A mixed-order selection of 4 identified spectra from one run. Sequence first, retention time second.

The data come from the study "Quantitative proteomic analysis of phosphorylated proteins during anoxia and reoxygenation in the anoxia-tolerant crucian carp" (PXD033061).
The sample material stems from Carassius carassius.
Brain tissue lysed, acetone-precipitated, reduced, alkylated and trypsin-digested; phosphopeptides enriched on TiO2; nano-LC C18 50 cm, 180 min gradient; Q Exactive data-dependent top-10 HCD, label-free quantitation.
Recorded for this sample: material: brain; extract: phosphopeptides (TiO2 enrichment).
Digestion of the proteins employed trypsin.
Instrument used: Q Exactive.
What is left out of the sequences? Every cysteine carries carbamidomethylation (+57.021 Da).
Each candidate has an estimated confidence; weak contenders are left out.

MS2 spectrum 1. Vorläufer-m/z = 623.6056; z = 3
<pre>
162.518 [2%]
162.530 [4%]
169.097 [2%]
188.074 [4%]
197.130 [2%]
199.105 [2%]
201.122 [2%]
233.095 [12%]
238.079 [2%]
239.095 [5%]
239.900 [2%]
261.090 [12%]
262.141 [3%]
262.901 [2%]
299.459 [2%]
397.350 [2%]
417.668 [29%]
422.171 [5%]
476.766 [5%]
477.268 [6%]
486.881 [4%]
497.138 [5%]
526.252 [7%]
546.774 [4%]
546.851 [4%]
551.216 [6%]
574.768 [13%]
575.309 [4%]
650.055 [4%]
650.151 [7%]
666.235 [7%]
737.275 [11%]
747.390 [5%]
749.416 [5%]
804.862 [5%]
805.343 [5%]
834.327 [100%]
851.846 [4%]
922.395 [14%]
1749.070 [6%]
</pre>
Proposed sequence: MEEFKEQLPADECDK - 0.99
Ions assigned: internal PA = 169.097, a2 = 233.095, b2 = 261.090, y2 = 262.141, y7(2+) = 417.668, y3 = 422.171, y4 = 551.216, y5 = 666.235, y6 = 737.275, y13(2+) = 804.862, y7 = 834.327, b7 = 922.395
tR = 48.1 min

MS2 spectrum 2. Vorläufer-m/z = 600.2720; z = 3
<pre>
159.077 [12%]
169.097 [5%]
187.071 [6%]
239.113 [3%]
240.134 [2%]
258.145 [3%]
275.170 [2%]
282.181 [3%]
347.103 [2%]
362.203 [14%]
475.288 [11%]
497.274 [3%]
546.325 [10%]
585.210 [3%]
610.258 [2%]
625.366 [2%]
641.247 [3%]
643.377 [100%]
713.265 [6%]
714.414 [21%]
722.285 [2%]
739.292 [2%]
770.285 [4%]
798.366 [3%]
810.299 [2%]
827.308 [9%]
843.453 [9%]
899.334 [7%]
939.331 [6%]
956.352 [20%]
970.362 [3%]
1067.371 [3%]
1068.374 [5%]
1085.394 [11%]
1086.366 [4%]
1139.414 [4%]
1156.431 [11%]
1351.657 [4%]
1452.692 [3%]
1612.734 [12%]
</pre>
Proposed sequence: DACTHQNEEAPALSQK - 0.99
Ions assigned: a2 = 159.077, internal AP = 169.097, b2 = 187.071, internal TH = 239.113, internal APA = 240.134, y2-NH3 = 258.145, y2 = 275.170, internal PAL = 282.181, b3 = 347.103, y3 = 362.203, y4 = 475.288, internal PALSQ = 497.274, y5 = 546.325, b5 = 585.210, y6-H2O = 625.366, y6 = 643.377, b6 = 713.265, y7 = 714.414, y14-NH3(2+) = 798.366, b7 = 827.308, y8 = 843.453, b8-NH3 = 939.331, b8 = 956.352, b9-NH3 = 1068.374, b9 = 1085.394, b10-NH3 = 1139.414, b10 = 1156.431, y12 = 1351.657, y14 = 1612.734
tR = 19.2 min

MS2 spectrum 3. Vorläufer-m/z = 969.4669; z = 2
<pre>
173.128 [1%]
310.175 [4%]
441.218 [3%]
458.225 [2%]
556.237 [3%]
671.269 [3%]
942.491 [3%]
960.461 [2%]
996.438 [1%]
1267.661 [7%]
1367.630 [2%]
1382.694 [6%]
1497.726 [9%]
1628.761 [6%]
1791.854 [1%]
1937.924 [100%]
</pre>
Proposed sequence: SLQELSQRPLDDDMYK - 0.99
Ions assigned: a2 = 173.128, y2 = 310.175, y3 = 441.218, b4 = 458.225, y4 = 556.237, y5 = 671.269, b8 = 942.491, p-H2O(2+) = 960.461, y8 = 996.438, b11 = 1267.661, y11 = 1367.630, b12 = 1382.694, b13 = 1497.726, b14 = 1628.761, b15 = 1791.854, p = 1937.924
tR = 72.8 min

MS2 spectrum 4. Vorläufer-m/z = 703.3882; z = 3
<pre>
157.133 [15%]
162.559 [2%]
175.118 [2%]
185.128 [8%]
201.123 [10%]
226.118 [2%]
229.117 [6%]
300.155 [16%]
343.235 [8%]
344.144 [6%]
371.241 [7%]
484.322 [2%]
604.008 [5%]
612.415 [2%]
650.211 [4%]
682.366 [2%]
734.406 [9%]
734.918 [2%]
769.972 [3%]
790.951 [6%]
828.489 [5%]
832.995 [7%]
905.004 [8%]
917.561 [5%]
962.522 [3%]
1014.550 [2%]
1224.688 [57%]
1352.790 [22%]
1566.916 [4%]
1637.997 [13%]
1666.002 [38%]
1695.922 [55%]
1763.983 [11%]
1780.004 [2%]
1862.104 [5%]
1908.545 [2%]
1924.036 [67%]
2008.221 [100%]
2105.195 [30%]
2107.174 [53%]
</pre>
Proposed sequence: ALDIDLDKPLADSEKLPVR - 0.99
Ions assigned: a2 = 157.133, y1 = 175.118, b2 = 185.128, internal LD-CO = 201.123, internal LD = 229.117, b3 = 300.155, internal DID = 344.144, y3 = 371.241, y4 = 484.322, y5 = 612.415, y13(2+) = 734.406, y14(2+) = 790.951, y7 = 828.489, y16(2+) = 905.004, y17(2+) = 962.522, y9 = 1014.550, y11 = 1224.688, y12 = 1352.790, y15 = 1695.922, y17 = 1924.036
tR = 93.6 min